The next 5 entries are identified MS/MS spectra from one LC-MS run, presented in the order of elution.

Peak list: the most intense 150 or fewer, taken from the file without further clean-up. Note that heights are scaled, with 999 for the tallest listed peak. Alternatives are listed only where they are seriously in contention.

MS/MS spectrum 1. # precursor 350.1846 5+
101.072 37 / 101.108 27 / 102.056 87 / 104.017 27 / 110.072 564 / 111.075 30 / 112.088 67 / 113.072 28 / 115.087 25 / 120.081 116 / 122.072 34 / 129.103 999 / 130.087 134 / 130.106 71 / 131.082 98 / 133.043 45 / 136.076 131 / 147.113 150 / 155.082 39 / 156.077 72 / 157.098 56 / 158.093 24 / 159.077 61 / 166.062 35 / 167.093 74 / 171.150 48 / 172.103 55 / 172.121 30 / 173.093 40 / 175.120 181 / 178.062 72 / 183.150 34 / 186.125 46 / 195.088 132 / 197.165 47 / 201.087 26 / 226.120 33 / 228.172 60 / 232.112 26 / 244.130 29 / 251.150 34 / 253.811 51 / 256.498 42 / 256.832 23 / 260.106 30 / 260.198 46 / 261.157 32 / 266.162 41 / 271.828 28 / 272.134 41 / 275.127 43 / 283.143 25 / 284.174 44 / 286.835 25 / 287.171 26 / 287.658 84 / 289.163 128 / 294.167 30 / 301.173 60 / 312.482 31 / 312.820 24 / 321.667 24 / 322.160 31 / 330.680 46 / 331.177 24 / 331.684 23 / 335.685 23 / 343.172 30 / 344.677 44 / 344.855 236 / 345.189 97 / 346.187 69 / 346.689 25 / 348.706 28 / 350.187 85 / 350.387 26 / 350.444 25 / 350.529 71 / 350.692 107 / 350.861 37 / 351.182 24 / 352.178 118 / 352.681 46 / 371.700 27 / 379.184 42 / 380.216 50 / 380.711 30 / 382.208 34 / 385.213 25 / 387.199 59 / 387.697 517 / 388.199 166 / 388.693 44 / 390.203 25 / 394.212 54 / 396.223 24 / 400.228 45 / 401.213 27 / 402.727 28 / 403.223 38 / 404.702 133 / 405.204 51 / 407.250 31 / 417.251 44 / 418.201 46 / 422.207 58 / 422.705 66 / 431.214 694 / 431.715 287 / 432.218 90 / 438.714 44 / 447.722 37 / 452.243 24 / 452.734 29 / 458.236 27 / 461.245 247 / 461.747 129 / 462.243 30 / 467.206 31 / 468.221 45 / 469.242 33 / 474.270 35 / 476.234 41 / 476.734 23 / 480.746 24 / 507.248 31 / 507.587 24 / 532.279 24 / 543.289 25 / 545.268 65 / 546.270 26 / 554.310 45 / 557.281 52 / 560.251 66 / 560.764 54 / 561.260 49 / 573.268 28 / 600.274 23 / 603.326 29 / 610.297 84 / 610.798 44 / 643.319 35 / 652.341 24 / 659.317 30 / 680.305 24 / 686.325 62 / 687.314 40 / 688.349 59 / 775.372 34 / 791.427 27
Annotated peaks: {"175.120": "y1 +R", "289.163": "y2 +N", "418.201": "y3 +E", "287.658": "y4++ +R", "352.178": "y5++ +E", "387.697": "y6++ +A", "431.214": "y7++ +S", "480.746": "y8++ +V", "560.764": "y9++ +C[Carbamidomethyl]", "610.297": "y10++ +V", "507.248": "y13+++ +DGK", "228.172": "b2 +VK", "172.103": "b3++ +D", "394.212": "b7++", "158.093": "y1-NH3", "272.134": "y2-NH3", "557.281": "y4-NH3", "686.325": "y5-NH3", "343.172": "y5-H2O++", "379.184": "y6-NH3++", "422.207": "y7-H2O++", "422.705": "y7-NH3++", "382.208": "b4-H2O", "350.187": "prec^5", "101.108": "immonium K", "102.056": "immonium E", "112.088": "immonium R-NH3", "133.043": "immonium C(cam)", "350.387": "prec^5 isotope", "352.681": "y5++ isotope", "388.199": "y6++ isotope", "431.715": "y7++ isotope", "432.218": "y7++ 2nd isotope", "610.798": "y10++ isotope"}
Assignment: VKDGKVC[Carbamidomethyl]VSAERENR
Estimated probability: 0.99
Modified residues: carbamidomethylation on C7; Molecular formula: C70H123N25O25S; Calculated monoisotopic mass: 1745.8843 Da; Error: +1.3 ppm; Species: Homo sapiens; Order not fixed by the main ion series: V1-K2, G4-K5

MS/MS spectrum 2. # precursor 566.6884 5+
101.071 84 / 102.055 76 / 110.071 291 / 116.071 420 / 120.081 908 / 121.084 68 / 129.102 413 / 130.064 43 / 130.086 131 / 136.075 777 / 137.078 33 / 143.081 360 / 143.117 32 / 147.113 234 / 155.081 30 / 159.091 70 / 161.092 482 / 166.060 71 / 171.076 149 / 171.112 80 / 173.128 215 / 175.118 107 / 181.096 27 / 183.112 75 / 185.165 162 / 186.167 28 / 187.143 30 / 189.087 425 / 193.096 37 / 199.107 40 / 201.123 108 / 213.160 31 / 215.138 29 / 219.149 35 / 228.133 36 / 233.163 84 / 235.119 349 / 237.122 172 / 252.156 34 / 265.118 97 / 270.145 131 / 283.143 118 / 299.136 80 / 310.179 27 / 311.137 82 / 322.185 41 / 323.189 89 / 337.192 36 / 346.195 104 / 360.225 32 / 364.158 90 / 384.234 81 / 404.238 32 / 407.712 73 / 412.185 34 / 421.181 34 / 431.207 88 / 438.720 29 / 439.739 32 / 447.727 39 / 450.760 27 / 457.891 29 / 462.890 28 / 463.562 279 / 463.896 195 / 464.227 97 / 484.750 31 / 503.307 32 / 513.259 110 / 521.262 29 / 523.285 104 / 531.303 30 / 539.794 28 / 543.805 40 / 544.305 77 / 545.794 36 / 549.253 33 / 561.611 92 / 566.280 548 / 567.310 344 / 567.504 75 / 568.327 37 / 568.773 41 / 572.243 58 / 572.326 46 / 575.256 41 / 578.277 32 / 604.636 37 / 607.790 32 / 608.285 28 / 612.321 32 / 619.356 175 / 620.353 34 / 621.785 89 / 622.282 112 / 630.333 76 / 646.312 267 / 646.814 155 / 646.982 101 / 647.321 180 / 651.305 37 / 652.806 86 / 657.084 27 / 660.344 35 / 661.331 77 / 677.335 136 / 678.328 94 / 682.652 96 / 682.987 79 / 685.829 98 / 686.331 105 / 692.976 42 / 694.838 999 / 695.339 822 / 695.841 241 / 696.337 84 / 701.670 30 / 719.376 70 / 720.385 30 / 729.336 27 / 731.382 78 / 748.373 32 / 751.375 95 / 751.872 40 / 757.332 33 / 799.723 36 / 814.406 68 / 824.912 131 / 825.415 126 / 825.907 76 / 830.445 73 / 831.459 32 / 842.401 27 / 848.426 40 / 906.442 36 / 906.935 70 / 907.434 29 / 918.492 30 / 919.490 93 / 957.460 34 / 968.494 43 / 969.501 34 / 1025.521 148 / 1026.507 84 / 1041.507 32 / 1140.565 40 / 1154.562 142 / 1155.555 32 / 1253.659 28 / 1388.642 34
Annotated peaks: {"147.113": "y1 +K", "360.225": "y3 +NV", "523.285": "y4 +Y", "660.344": "y5 +H", "814.406": "y7 +PG", "407.712": "y7++", "968.494": "y9 +PG", "484.750": "y9++", "1025.521": "y10 +G", "513.259": "y10++", "1154.562": "y11 +E", "646.312": "y12++ +H", "431.207": "y12+++", "694.838": "y13++ +P", "463.562": "y13+++", "751.375": "y14++ +I", "824.912": "y15++ +F", "906.442": "y16++ +Y", "604.636": "y16+++", "189.087": "b2 +ST", "719.376": "b6", "129.102": "y1-H2O", "130.086": "y1-NH3", "568.773": "y11-H2O++", "685.829": "y13-H2O++", "686.331": "y13-NH3++", "171.076": "b2-H2O", "270.145": "b3-H2O", "161.092": "a2", "155.081": "GP internal", "171.112": "PT-CO internal", "173.128": "TV-CO internal", "181.096": "PT-H2O internal", "183.112": "TV-H2O internal", "199.107": "PT internal", "201.123": "TV internal", "228.133": "VQ internal", "235.119": "PH internal", "237.122": "TY-CO internal", "265.118": "TY internal", "283.143": "YF-CO internal", "311.137": "YF internal", "364.158": "PHE internal", "384.234": "VQR internal", "412.185": "TYF internal", "421.181": "PHEG internal", "531.303": "VQRF internal", "575.256": "PHEGPG internal", "101.071": "immonium Q", "102.055": "immonium E", "110.071": "immonium H", "120.081": "immonium F", "136.075": "immonium Y", "121.084": "immonium F isotope", "137.078": "immonium Y isotope", "463.896": "y13+++ isotope", "464.227": "y13+++ 2nd isotope", "646.814": "y12++ isotope", "647.321": "y12++ 2nd isotope", "695.339": "y13++ isotope", "695.841": "y13++ 2nd isotope", "696.337": "y13++ 3rd isotope", "720.385": "b6 isotope", "751.872": "y14++ isotope", "825.415": "y15++ isotope", "969.501": "y9 isotope", "1155.555": "y11 isotope"}
Assignment: STVQRFPTTYFIPHEGPGPGHYNVK
Estimated probability: 0.99
Modified residues: none; Molecular formula: C131H189N35O36; Calculated monoisotopic mass: 2828.4034 Da; Error: +0.8 ppm; Species: Homo sapiens; Order not fixed by the main ion series: S1-T2, V3-F6, P7-T9, P17-G18, P19-G20, N23-V24

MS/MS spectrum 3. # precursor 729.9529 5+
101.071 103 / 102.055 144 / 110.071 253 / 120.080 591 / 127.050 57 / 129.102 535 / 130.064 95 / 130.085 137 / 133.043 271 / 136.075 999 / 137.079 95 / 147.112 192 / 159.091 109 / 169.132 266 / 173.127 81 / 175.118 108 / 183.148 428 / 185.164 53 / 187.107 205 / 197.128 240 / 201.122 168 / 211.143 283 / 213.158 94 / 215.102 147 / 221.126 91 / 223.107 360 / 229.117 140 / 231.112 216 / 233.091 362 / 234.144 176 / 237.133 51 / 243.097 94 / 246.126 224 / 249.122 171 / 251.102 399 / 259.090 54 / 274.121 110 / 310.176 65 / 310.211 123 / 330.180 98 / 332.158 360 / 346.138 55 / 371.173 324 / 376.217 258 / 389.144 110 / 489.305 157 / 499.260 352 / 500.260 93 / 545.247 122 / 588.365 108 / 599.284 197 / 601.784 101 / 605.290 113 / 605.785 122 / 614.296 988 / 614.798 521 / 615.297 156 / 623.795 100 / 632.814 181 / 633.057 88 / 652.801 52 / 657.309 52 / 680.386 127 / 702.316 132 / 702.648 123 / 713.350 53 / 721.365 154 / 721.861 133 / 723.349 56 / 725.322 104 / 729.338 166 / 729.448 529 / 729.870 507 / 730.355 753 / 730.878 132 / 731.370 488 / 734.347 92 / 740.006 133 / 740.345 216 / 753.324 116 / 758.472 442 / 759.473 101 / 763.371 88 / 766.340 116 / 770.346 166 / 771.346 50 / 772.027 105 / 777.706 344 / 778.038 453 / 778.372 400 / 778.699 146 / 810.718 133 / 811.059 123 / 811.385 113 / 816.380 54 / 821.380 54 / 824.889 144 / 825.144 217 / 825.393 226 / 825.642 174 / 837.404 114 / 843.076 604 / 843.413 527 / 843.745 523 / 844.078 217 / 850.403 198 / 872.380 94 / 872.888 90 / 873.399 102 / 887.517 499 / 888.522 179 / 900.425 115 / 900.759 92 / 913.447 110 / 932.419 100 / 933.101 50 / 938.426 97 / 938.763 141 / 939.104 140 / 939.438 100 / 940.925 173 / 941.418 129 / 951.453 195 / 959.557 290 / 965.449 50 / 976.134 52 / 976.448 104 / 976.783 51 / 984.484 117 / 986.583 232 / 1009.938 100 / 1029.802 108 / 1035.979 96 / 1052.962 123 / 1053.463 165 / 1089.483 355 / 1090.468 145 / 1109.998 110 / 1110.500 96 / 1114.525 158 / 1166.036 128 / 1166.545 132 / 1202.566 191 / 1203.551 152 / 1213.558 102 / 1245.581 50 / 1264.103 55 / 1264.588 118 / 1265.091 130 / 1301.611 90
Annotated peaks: {"147.112": "y1 +K", "234.144": "y2 +S", "499.260": "y4 +HQ", "614.296": "y5 +D", "940.925": "y15++", "1052.962": "y17++ +SH", "702.316": "y17+++", "740.006": "y18+++ +L", "1166.036": "y19++ +L", "777.706": "y19+++", "810.718": "y20+++ +V", "1264.103": "y21++ +P", "843.076": "y21+++", "976.134": "y25+++", "251.102": "b2 +YS", "913.447": "b24+++", "129.102": "y1-H2O", "130.085": "y1-NH3", "605.290": "y9-H2O++", "605.785": "y9-NH3++", "932.419": "y15-NH3++", "233.091": "b2-H2O", "332.158": "b3-H2O", "223.107": "a2", "310.211": "VPL internal", "371.173": "PLC[Carbamidomethyl] internal", "389.144": "C[Carbamidomethyl]ID internal", "599.284": "PLC[Carbamidomethyl]ID internal", "101.071": "immonium Q", "110.071": "immonium H", "120.080": "immonium F", "133.043": "immonium C(cam)", "136.075": "immonium Y", "137.079": "immonium Y isotope", "500.260": "y4 isotope", "615.297": "y5 isotope", "702.648": "y17+++ isotope", "740.345": "y18+++ isotope", "778.038": "y19+++ isotope", "778.372": "y19+++ 2nd isotope", "811.059": "y20+++ isotope", "843.413": "y21+++ isotope", "843.745": "y21+++ 2nd isotope", "844.078": "y21+++ 3rd isotope", "1053.463": "y17++ isotope", "1166.545": "y19++ isotope"}
Assignment: YSVPLC[Carbamidomethyl]IDGNPVLLSHHNVMGDYRFFDHQSK
Estimated probability: 0.90
Modified residues: carbamidomethylation on C6; Molecular formula: C163H241N45O47S2; Calculated monoisotopic mass: 3644.7293 Da; Error: -0.3 ppm; Species: Homo sapiens; Order not fixed by the main ion series: Y1-S2, V3-C6, I7-N10, S15-H16, H17-R24, H28-Q29

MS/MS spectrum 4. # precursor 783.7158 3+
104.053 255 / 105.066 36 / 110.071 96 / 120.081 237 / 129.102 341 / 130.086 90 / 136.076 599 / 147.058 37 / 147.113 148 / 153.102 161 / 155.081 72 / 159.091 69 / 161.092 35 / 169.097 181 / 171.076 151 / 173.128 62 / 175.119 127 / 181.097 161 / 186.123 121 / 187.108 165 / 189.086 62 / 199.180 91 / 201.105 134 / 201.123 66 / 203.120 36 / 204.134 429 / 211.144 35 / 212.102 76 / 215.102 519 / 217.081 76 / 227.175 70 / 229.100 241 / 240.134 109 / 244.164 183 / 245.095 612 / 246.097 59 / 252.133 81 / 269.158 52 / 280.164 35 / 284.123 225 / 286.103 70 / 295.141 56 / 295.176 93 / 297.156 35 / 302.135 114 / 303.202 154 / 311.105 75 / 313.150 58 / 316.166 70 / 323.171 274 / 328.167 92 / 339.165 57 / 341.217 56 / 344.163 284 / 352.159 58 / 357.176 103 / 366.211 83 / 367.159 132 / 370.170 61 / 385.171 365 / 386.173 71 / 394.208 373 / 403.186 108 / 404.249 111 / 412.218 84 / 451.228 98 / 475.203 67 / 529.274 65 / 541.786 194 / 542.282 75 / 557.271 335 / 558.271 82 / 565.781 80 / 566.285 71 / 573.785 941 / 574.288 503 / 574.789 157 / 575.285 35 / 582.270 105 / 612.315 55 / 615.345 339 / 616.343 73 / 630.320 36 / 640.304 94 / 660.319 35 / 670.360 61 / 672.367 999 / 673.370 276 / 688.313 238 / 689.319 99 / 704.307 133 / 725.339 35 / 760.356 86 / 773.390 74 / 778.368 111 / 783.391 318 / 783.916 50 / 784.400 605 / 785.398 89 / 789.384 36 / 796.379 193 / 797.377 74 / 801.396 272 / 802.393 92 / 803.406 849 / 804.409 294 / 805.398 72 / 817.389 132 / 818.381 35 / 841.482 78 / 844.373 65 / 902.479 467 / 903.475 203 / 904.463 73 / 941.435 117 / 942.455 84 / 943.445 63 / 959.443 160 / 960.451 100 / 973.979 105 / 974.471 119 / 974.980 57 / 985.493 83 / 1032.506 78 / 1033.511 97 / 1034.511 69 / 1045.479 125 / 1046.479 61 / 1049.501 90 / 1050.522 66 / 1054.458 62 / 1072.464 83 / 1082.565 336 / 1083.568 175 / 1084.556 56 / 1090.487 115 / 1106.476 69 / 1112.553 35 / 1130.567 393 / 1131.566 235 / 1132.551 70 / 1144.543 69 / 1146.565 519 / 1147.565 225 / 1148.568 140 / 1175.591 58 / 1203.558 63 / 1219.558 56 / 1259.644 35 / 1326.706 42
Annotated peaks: {"147.113": "y1 +K", "204.134": "y2 +G", "303.202": "y3 +V", "404.249": "y4 +T", "615.345": "y6 +PN", "672.367": "y7 +G", "803.406": "y8 +M", "902.479": "y9 +V", "1049.501": "y10 +M[Oxidation]", "1146.565": "y11 +P", "573.785": "y11++", "1259.644": "y12 +L", "973.979": "y19++", "215.102": "b2 +VD", "302.135": "b3 +S", "403.186": "b4 +T", "725.339": "b8", "796.379": "b9 +A", "959.443": "b10 +Y", "1090.487": "b11 +M", "129.102": "y1-H2O", "130.086": "y1-NH3", "186.123": "y2-H2O", "1082.565": "y11-CH4SO", "541.786": "y11-CH4SO++", "284.123": "b3-H2O", "385.171": "b4-H2O", "778.368": "b9-H2O", "941.435": "b10-H2O", "187.108": "a2", "155.081": "PG internal", "161.092": "ST-CO internal", "169.097": "PA internal", "171.076": "ST-H2O internal", "173.128": "TV-CO internal", "189.086": "ST internal", "201.123": "TV internal", "211.144": "LP internal", "212.102": "PN internal", "240.134": "PAA internal", "245.095": "PM[Oxidation] internal", "252.133": "PGP internal", "295.141": "PNT-H2O internal", "297.156": "GPAA internal", "313.150": "PNT internal", "323.171": "PGPA internal", "344.163": "PM[Oxidation]V internal", "370.170": "GPNT internal", "394.208": "PGPAA internal", "412.218": "PNTV internal", "475.203": "PM[Oxidation]VM internal", "557.271": "PGPAAY internal", "104.053": "immonium M", "136.076": "immonium Y", "246.097": "PM[Oxidation] internal isotope", "386.173": "b4-H2O isotope", "558.271": "PGPAAY internal isotope", "574.288": "y11++ isotope", "574.789": "y11++ 2nd isotope", "575.285": "y11++ 3rd isotope", "616.343": "y6 isotope", "673.370": "y7 isotope", "797.377": "b9 isotope", "804.409": "y8 isotope", "903.475": "y9 isotope", "960.451": "b10 isotope", "1083.568": "y11-CH4SO isotope", "1147.565": "y11 isotope", "1148.568": "y11 2nd isotope"}
Assignment: VDSTPGPAAYMLPM[Oxidation]VMGPNTVGK
Estimated probability: 0.95
Modified residues: oxidation on M14; Molecular formula: C102H165N25O32S3; Calculated monoisotopic mass: 2348.1215 Da; Error: +1.7 ppm; Species: Homo sapiens; Order not fixed by the main ion series: V1-D2, P5-A8, P18-N19

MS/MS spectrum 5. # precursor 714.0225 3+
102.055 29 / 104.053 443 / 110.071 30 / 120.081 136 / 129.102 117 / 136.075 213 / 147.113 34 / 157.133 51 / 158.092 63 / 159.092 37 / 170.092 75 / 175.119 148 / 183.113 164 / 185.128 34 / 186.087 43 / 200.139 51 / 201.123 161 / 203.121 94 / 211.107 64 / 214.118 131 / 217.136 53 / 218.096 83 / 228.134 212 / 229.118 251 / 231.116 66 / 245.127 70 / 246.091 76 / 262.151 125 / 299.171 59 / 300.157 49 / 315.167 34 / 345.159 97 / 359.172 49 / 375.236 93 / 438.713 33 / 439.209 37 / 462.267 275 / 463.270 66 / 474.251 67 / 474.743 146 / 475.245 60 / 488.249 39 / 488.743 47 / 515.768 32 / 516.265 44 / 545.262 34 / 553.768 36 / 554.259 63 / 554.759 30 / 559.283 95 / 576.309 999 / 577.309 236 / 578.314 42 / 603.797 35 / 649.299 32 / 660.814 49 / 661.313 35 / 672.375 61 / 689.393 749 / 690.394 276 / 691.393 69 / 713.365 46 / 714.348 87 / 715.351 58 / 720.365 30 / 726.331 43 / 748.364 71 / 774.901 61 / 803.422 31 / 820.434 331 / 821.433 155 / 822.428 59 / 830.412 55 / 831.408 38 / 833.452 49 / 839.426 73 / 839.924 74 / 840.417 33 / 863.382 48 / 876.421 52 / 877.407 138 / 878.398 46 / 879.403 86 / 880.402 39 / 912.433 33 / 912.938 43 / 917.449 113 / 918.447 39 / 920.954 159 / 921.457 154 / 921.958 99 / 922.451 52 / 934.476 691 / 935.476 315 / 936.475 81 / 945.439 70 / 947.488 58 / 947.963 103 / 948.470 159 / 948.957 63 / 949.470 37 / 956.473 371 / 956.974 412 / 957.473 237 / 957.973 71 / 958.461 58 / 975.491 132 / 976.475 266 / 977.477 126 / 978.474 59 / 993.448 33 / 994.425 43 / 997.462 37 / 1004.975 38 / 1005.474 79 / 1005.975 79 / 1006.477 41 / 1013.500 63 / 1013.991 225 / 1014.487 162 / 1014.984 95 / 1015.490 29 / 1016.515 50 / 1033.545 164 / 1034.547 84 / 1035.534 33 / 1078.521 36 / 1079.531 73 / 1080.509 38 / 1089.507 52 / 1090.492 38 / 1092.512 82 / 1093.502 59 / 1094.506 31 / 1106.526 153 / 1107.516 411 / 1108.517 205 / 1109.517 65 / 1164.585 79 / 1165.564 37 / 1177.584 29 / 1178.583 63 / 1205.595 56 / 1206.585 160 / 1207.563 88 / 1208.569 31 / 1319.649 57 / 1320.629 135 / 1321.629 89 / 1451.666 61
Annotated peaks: {"175.119": "y1 +R", "262.151": "y2 +S", "375.236": "y3 +L", "462.267": "y4 +S", "576.309": "y5 +N", "689.393": "y6 +L", "820.434": "y7 +M", "934.476": "y8 +N", "1033.545": "y9 +V", "1164.585": "y10 +M", "774.901": "y13++ +REV", "839.426": "y14++ +E", "920.954": "y15++ +Y", "956.473": "y16++ +A", "1013.991": "y17++ +N[Deamidated]", "229.118": "b2 +LN[Deamidated]", "300.157": "b3 +A", "748.364": "b6 +YER", "877.407": "b7 +E", "439.209": "b7++", "976.475": "b8 +V", "488.743": "b8++", "1107.516": "b9 +M", "554.259": "b9++", "1206.585": "b10 +V", "603.797": "b10++", "1320.629": "b11 +N", "660.814": "b11++", "1451.666": "b12 +M", "726.331": "b12++", "158.092": "y1-NH3", "245.127": "y2-NH3", "559.283": "y5-NH3", "672.375": "y6-NH3", "917.449": "y8-NH3", "1016.515": "y9-NH3", "830.412": "y14-H2O++", "912.433": "y15-NH3++", "947.963": "y16-NH3++", "1004.975": "y17-H2O++", "1005.474": "y17-NH3++", "211.107": "b2-H2O", "958.461": "b8-H2O", "1089.507": "b9-H2O", "1090.492": "b9-NH3", "545.262": "b9-H2O++", "201.123": "a2", "720.365": "a6", "1178.583": "a10", "200.139": "LN-CO internal", "203.121": "VM-CO internal", "214.118": "VN internal", "218.096": "NM-CO internal", "228.134": "LN internal", "231.116": "VM internal", "246.091": "NM internal", "315.167": "LNS internal", "345.159": "MVN internal", "359.172": "NML internal", "102.055": "immonium E", "104.053": "immonium M", "136.075": "immonium Y", "463.270": "y4 isotope", "554.759": "b9++ isotope", "577.309": "y5 isotope", "578.314": "y5 2nd isotope", "661.313": "b11++ isotope", "690.394": "y6 isotope", "691.393": "y6 2nd isotope", "821.433": "y7 isotope", "839.924": "y14++ isotope", "912.938": "y15-NH3++ isotope", "918.447": "y8-NH3 isotope", "921.457": "y15++ isotope", "921.958": "y15++ 2nd isotope", "935.476": "y8 isotope", "936.475": "y8 2nd isotope", "948.470": "y16-NH3++ isotope", "956.974": "y16++ isotope", "957.473": "y16++ 2nd isotope", "957.973": "y16++ 3rd isotope", "977.477": "b8 isotope", "978.474": "b8 2nd isotope", "1005.975": "y17-NH3++ isotope", "1006.477": "y17-NH3++ 2nd isotope", "1014.487": "y17++ isotope", "1014.984": "y17++ 2nd isotope", "1015.490": "y17++ 3rd isotope", "1034.547": "y9 isotope", "1108.517": "b9 isotope", "1109.517": "b9 2nd isotope", "1321.629": "b11 isotope"}
Assignment: LN[Deamidated]AYEREVMVNMLNSLSR
Estimated probability: 0.99
Modified residues: deamidation on N2; Molecular formula: C90H150N26O30S2; Calculated monoisotopic mass: 2139.0453 Da; Error: +0.2 ppm; Species: Homo sapiens; Order not fixed by the main ion series: none

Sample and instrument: The sample under study is from Homo sapiens. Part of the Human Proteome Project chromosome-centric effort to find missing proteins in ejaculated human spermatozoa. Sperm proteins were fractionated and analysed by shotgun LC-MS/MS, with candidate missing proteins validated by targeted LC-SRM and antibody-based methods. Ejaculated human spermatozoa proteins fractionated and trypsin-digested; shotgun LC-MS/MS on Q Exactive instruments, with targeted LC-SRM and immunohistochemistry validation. Conditions of this sample: material: ejaculated spermatozoa. Cleaved with trypsin. Fragmentation method: HCD.